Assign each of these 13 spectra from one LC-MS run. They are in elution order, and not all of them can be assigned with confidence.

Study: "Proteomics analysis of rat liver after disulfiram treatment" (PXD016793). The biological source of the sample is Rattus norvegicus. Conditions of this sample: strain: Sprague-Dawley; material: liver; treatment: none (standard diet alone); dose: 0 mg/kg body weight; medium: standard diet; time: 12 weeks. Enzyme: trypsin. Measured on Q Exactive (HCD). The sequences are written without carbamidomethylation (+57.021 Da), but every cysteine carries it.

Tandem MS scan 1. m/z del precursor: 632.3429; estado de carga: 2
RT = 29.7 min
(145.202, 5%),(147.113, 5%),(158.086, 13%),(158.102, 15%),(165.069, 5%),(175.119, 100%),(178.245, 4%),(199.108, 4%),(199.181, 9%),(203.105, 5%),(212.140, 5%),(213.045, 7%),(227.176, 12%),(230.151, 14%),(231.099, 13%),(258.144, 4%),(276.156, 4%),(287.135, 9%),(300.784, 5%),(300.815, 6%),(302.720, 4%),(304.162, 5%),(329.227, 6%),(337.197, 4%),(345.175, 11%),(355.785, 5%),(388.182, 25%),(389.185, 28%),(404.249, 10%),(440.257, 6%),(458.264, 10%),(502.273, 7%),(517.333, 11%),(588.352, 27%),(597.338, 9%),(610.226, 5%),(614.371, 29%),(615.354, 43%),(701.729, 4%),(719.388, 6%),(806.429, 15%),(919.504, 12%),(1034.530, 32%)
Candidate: TKDLSSDIKEK
ID confidence: 99%
Precursor mass error: -0.4 ppm
Measured neutral mass: 1262.671 Da
Identified fragments:
147.11: y1
276.16: y2
404.25: y3
517.33: y4
719.39: y6
806.43: y7
919.50: y8
1034.53: y9
230.15: b2
345.18: b3
458.26: b4
258.14: y2-H2O
212.14: b2-H2O
440.26: b4-H2O

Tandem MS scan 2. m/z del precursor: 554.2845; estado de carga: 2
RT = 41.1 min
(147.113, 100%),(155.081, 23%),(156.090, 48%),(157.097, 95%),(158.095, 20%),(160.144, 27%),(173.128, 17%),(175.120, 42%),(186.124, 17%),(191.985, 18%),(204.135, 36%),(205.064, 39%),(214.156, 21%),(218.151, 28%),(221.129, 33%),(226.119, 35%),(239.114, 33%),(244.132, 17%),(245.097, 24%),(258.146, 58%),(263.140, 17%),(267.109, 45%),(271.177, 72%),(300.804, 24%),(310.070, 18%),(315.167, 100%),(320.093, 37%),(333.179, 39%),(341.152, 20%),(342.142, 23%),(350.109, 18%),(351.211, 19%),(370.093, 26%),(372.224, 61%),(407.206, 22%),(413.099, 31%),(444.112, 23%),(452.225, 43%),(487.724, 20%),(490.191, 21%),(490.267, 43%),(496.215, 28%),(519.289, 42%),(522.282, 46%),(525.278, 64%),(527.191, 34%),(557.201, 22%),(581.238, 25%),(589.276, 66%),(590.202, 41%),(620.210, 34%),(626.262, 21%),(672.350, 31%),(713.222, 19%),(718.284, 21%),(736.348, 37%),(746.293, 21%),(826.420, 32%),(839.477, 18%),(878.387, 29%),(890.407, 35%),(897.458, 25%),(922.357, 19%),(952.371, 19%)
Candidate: RVAM[+15.9949]DFPGAK
ID confidence: 90%
Precursor mass error: +0.2 ppm
Protein's organism: Rattus norvegicus
Measured neutral mass: 1106.554 Da
Identified fragments:
147.11: y1
218.15: y2
372.22: y4
519.29: y5
589.28: b5
736.35: b6
890.41: b8
258.15: y3-NH3
525.28: b5-CH4SO
672.35: b6-CH4SO
826.42: b8-CH4SO
897.46: b9-CH4SO
522.28: prec-CH4SO++

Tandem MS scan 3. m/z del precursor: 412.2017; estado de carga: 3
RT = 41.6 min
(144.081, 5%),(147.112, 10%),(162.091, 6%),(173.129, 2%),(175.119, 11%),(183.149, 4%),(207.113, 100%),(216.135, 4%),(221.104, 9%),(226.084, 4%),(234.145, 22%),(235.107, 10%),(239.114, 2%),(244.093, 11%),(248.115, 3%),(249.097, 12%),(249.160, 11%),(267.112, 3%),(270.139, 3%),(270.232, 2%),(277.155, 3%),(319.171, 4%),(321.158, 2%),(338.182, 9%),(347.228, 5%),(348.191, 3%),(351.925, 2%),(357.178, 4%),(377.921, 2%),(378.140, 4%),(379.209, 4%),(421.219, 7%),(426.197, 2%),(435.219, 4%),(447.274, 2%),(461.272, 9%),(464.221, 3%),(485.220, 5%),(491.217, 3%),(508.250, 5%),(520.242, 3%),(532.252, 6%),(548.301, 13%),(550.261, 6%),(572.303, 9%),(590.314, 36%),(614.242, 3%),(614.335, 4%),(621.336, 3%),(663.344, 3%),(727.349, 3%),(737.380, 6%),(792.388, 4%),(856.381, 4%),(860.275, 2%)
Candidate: LQHEIEM[+15.9949]YR
ID confidence: 90%
Precursor mass error: +1.7 ppm
Protein's organism: Rattus norvegicus
Measured neutral mass: 1233.583 Da
Identified fragments:
175.12: y1
338.18: y2
485.22: y3
727.35: y5
856.38: y6
379.21: b3
508.25: b4
621.34: b5
321.16: y2-NH3
421.22: y3-CH4SO
550.26: y4-CH4SO
663.34: y5-CH4SO
792.39: y6-CH4SO
491.22: b4-NH3

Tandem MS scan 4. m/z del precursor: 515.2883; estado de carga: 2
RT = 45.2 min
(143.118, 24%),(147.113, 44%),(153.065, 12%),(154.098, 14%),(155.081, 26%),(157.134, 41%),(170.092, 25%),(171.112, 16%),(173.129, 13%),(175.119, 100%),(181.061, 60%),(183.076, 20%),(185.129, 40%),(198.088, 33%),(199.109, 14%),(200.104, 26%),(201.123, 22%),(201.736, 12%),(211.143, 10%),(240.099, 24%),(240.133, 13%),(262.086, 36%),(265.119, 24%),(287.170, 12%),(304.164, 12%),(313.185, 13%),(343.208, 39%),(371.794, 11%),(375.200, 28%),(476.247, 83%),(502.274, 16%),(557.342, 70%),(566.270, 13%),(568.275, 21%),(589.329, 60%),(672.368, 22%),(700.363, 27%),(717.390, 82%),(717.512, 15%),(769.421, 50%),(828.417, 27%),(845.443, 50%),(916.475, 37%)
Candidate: LAQQLTAER
ID confidence: 99%
Precursor mass error: +0.6 ppm
Measured neutral mass: 1028.562 Da
Identified fragments:
175.12: y1
304.16: y2
375.20: y3
476.25: y4
589.33: y5
717.39: y6
845.44: y7
916.48: y8
185.13: b2
313.19: b3
700.36: y6-NH3
828.42: y7-NH3
157.13: a2
200.10: int(AQ)

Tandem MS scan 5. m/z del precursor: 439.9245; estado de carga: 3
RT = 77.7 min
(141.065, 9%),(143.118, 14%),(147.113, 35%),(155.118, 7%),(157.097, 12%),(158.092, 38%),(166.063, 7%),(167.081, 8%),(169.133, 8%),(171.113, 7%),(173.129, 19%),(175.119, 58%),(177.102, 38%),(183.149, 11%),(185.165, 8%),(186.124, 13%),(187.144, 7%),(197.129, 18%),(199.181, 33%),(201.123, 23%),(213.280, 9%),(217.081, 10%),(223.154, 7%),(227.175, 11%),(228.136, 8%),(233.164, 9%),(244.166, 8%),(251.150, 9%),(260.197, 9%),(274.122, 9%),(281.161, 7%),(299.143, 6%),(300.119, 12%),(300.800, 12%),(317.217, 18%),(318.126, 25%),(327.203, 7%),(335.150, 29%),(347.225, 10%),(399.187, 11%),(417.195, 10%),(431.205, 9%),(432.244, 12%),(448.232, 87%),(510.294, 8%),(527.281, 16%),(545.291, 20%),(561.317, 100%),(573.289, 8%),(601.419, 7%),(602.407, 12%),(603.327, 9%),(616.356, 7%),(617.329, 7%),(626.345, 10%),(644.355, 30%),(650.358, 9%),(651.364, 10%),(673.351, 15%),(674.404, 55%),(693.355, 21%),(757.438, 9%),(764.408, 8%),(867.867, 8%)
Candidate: VKTDTVIILCR
ID confidence: 99%
Precursor mass error: +2.3 ppm
Protein's organism: Rattus norvegicus
Measured neutral mass: 1316.752 Da
Identified fragments:
175.12: y1
335.15: y2
448.23: y3
561.32: y4
281.16: y4++
674.40: y5
545.29: b5
644.36: b6
757.44: b7
158.09: y1-NH3
318.13: y2-NH3
431.21: y3-NH3
527.28: b5-H2O
626.35: b6-H2O
173.13: int(TV-CO)
199.18: int(II-CO)
201.12: int(TV)
217.08: int(TD)
227.18: int(II)
274.12: int(LC)
417.20: int(TDTV)

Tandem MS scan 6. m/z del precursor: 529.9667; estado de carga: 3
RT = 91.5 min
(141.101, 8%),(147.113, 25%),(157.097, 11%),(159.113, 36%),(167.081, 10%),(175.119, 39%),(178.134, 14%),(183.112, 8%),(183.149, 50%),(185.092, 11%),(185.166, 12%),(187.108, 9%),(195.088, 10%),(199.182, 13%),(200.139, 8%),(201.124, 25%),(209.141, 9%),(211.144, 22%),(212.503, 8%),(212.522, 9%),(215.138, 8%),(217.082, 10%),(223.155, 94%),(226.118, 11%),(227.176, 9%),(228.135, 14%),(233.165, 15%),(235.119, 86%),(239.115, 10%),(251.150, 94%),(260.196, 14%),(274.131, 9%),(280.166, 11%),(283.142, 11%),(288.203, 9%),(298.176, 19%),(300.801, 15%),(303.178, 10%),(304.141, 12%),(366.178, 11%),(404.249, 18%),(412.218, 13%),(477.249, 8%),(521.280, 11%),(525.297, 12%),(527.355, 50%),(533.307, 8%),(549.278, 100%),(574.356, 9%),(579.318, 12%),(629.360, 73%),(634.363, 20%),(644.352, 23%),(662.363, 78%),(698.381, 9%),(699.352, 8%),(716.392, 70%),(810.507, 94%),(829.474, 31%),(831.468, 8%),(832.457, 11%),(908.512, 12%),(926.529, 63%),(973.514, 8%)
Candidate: HPSLNIPLSPQGTVK
ID confidence: 99%
Precursor mass error: +0.1 ppm
Protein's organism: Rattus norvegicus
Measured neutral mass: 1586.878 Da
Identified fragments:
147.11: y1
404.25: y4
629.36: y6
716.39: y7
829.47: y8
926.53: y9
235.12: b2
549.28: b5
662.36: b6
698.38: y7-H2O
908.51: y9-H2O
304.14: b3-H2O
644.35: b6-H2O
521.28: a5
634.36: a6
280.17: int(PSL-H2O)
283.14: int(PQG)
298.18: int(PSL)
412.22: int(PSLN)

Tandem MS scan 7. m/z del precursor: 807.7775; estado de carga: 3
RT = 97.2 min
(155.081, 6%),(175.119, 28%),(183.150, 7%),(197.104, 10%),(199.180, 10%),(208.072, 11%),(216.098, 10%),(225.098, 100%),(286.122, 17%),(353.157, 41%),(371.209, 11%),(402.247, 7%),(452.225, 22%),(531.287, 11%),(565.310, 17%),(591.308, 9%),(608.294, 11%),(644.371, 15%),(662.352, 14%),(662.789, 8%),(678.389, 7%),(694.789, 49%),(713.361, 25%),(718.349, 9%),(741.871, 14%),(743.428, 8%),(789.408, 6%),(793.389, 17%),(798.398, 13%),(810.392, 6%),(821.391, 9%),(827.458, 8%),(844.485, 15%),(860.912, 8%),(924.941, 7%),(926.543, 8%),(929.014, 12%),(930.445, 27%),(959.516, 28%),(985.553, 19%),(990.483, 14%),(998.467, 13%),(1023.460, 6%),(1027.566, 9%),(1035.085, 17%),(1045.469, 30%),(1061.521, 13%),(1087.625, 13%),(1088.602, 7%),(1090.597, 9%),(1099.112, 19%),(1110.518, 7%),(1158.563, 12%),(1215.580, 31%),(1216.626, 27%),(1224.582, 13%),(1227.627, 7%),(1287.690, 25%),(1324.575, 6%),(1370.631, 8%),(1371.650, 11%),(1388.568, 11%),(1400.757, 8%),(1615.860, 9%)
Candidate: SHQVLLQSQLAEKDTVIENLR
ID confidence: 99%
Precursor mass error: +3.4 ppm
Protein's organism: Rattus norvegicus
Measured neutral mass: 2420.311 Da
Identified fragments:
175.12: y1
402.25: y3
531.29: y4
644.37: y5
844.49: y7
959.52: y8
1087.63: y9
1287.69: y11
1400.76: y12
1615.86: y14
929.01: y16++
985.55: y17++
1035.09: y18++
1099.11: y19++
225.10: b2
353.16: b3
452.23: b4
565.31: b5
678.39: b6
789.41: b14++
827.46: y7-NH3
1090.60: y19-NH3++
197.10: a2
Probably co-isolated: AGSNVM[+15.9949]QTFTFYASEDKLENR (3+, m/z 808.71): b3 216.10, y8 990.48, y9 1061.52, y10 1224.58, y11 1371.65

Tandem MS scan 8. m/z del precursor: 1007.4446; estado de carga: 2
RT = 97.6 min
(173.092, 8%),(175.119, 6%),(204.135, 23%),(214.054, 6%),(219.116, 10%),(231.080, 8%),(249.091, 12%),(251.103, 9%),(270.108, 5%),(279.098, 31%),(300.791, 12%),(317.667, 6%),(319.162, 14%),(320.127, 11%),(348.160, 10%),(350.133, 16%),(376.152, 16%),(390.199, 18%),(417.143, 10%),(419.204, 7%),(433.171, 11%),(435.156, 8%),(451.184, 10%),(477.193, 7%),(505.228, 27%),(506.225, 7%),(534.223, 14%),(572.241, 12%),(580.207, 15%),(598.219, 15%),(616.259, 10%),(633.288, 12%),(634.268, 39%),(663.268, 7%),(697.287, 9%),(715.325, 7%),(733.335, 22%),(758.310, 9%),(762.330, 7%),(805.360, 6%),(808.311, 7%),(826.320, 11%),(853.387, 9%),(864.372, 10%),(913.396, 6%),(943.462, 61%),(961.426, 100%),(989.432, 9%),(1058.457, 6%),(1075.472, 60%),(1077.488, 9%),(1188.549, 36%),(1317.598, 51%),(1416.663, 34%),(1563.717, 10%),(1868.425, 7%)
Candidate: YDATM[+15.9949]VEINPMVEDADGK
ID confidence: 99%
Precursor mass error: +2.0 ppm
Measured neutral mass: 2012.875 Da
Identified fragments:
204.14: y2
319.16: y3
390.20: y4
505.23: y5
634.27: y6
733.34: y7
864.37: y8
961.43: y9
1075.47: y10
1188.55: y11
1317.60: y12
1416.66: y13
1563.72: y14
279.10: b2
350.13: b3
451.18: b4
598.22: b5
697.29: b6
826.32: b7
616.26: y6-H2O
715.33: y7-H2O
1058.46: y10-NH3
433.17: b4-H2O
534.22: b5-CH4SO
580.21: b5-H2O
633.29: b6-CH4SO
762.33: b7-CH4SO
808.31: b7-H2O
251.10: a2
173.09: int(AT)
231.08: int(TM[+15.9949]-H2O)
249.09: int(TM[+15.9949])
320.13: int(ATM[+15.9949])
348.16: int(TM[+15.9949]V)
376.15: int(M[+15.9949]VE)
435.16: int(DATM[+15.9949])
572.24: int(PMVED)

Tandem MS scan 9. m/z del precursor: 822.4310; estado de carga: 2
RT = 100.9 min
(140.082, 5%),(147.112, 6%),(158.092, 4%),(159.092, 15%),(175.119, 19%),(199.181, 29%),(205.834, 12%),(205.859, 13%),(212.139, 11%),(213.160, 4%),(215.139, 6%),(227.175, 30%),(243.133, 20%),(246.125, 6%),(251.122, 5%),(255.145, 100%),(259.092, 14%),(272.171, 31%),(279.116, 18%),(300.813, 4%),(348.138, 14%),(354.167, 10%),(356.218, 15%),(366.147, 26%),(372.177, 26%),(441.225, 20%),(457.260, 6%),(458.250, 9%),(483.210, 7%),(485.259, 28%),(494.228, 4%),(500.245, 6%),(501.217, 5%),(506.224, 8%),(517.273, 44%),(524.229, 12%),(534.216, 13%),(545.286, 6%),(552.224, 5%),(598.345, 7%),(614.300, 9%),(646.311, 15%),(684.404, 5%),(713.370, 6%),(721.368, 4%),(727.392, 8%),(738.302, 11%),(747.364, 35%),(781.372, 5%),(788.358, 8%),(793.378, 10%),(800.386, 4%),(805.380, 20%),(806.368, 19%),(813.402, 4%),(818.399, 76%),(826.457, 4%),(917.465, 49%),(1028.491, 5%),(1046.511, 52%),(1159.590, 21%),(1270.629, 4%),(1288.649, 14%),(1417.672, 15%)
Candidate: LLEELEVATEPTGSR
ID confidence: 99%
Precursor mass error: +3.7 ppm
Protein's organism: Rattus norvegicus
Measured neutral mass: 1642.847 Da
Identified fragments:
175.12: y1
517.27: y5
646.31: y6
747.36: y7
818.40: y8
917.47: y9
1046.51: y10
1159.59: y11
1288.65: y12
1417.67: y13
227.18: b2
356.22: b3
485.26: b4
598.35: b5
727.39: b6
826.46: b7
158.09: y1-NH3
500.25: y5-NH3
800.39: y8-H2O
1028.49: y10-H2O
1270.63: y12-H2O
199.18: a2
215.14: int(LE-CO)
243.13: int(LE)
259.09: int(EE)
354.17: int(LEE-H2O)
372.18: int(LEE)
501.22: int(EELE)

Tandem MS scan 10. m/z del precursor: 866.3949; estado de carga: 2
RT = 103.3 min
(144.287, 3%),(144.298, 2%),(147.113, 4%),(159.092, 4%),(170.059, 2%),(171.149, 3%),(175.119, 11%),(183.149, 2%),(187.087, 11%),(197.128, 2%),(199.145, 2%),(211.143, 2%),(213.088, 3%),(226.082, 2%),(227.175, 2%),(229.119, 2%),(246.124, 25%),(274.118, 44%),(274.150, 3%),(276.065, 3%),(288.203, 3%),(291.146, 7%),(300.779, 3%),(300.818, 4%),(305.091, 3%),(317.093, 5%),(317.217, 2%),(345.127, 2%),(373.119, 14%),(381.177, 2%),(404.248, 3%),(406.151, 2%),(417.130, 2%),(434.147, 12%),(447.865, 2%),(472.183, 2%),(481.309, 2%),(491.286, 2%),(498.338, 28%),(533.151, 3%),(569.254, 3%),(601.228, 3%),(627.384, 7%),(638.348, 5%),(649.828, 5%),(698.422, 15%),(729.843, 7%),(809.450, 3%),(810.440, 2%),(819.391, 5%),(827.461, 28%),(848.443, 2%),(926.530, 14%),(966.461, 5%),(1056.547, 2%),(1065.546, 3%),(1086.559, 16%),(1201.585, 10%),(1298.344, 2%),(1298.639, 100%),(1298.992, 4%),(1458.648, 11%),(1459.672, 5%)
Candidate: SWCPDCVEAEPIIR
ID confidence: 99%
Precursor mass error: -0.2 ppm
Measured neutral mass: 1730.775 Da
Identified fragments:
175.12: y1
288.20: y2
498.34: y4
627.38: y5
698.42: y6
827.46: y7
926.53: y8
1086.56: y9
1201.59: y10
1298.64: y11
649.83: y11++
729.84: y12++
274.12: b2
434.15: b3
481.31: y4-NH3
809.45: y7-H2O
810.44: y7-NH3
246.12: a2
406.15: a3
183.15: int(PI-CO)
211.14: int(PI)
213.09: int(PD)
227.18: int(II)
229.12: int(VE)
276.07: int(DC)
373.12: int(CPD)
472.18: int(PDCV)
533.15: int(CPDC)
601.23: int(PDCVE)
159.09: immonium W

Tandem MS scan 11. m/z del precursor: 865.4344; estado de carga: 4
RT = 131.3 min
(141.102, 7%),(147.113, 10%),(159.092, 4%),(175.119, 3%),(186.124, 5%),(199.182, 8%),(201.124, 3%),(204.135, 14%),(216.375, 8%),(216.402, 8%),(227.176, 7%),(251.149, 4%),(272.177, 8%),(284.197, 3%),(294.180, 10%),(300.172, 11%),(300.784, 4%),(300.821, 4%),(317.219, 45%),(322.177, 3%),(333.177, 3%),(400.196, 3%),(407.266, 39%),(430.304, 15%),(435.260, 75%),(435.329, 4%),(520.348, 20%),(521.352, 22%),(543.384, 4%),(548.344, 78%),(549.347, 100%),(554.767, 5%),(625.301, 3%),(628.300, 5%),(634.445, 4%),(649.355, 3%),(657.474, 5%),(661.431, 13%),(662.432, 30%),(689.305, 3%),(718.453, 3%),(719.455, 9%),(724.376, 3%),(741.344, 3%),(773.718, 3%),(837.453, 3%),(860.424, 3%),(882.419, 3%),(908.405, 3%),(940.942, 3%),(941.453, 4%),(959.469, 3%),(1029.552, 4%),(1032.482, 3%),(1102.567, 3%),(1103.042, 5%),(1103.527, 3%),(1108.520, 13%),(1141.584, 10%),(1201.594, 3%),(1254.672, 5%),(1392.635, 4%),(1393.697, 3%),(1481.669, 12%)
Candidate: LWEAGKLDLDLPVQHYVPEFPEKEYEGEK
ID confidence: 90%
Precursor mass error: +0.1 ppm
Protein's organism: Rattus norvegicus
Measured neutral mass: 3457.708 Da
Identified fragments:
147.11: y1
333.18: y3
882.42: y7
1108.52: y9
554.77: y9++
628.30: y10++
1481.67: y12
741.34: y12++
940.94: y15++
1103.04: y18++
300.17: b2
1141.58: b10
1254.67: b11
1102.57: b19++
1029.55: b18-NH3++
272.18: a2
159.09: immonium W

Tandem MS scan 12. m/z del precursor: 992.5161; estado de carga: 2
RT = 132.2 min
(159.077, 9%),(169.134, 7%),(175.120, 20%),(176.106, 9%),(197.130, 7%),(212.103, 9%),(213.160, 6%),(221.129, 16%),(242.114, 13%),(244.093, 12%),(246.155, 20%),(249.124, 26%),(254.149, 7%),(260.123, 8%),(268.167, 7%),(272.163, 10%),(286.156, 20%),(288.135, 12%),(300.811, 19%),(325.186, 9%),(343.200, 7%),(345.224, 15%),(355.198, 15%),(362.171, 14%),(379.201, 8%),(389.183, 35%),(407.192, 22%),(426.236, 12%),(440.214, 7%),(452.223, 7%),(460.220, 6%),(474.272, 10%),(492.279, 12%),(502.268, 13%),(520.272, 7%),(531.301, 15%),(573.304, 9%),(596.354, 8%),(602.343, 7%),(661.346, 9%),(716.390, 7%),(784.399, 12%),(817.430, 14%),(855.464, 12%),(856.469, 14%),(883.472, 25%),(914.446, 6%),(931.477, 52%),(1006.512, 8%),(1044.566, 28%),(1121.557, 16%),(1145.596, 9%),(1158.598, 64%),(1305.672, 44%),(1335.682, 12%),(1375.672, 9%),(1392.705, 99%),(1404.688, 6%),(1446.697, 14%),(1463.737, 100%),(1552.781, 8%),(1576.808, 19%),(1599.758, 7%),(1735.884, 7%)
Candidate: VWVTYTLDGGELVVNYR
ID confidence: 80%
Measured neutral mass: 1983.018 Da
Identified fragments:
175.12: y1
452.22: y3
1006.51: y9
1121.56: y10
1335.68: y12
286.16: b2

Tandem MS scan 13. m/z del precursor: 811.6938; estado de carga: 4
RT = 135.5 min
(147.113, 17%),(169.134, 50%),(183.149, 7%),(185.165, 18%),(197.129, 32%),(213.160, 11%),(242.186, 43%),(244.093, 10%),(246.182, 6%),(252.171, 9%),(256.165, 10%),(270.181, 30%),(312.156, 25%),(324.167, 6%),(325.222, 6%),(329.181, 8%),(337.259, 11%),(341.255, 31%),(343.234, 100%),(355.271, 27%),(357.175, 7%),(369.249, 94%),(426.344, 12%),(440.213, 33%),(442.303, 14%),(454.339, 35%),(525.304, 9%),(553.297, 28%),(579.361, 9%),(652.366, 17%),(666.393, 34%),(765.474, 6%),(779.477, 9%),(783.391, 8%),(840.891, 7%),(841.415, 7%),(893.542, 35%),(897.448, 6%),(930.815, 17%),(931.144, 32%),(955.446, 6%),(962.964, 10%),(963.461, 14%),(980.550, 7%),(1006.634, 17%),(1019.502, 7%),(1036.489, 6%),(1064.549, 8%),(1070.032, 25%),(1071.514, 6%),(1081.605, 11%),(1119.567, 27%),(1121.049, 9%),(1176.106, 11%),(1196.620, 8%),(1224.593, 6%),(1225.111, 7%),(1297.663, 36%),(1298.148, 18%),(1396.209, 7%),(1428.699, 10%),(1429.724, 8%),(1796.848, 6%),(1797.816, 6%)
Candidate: IKLVPVDQIVTLMLDHMTDTSNISHVPVK
ID confidence: 99%
Precursor mass error: +1.7 ppm
Protein's organism: Rattus norvegicus
Measured neutral mass: 3242.746 Da
Identified fragments:
147.11: y1
246.18: y2
343.23: y3
442.30: y4
579.36: y5
666.39: y6
779.48: y7
980.55: y9
1081.61: y10
1196.62: y11
1297.66: y12
1428.70: y13
783.39: y14++
897.45: y16++
962.96: y17++
1019.50: y18++
1070.03: y19++
1119.57: y20++
930.82: y25+++
242.19: b2
355.27: b3
454.34: b4
893.54: b8
1006.63: b9
1176.11: b21++
325.22: y3-H2O
337.26: b3-H2O
169.13: b3-H2O++
426.34: a4
185.17: int(LV-CO)
197.13: int(VP)
213.16: int(LV)
244.09: int(DQ)
312.16: int(PVD)
324.17: int(SHV)
341.26: int(KLV)
357.18: int(DQI)
440.21: int(PVDQ)
553.30: int(PVDQI)
652.37: int(PVDQIV)
931.14: y25+++ isotope
963.46: y17++ isotope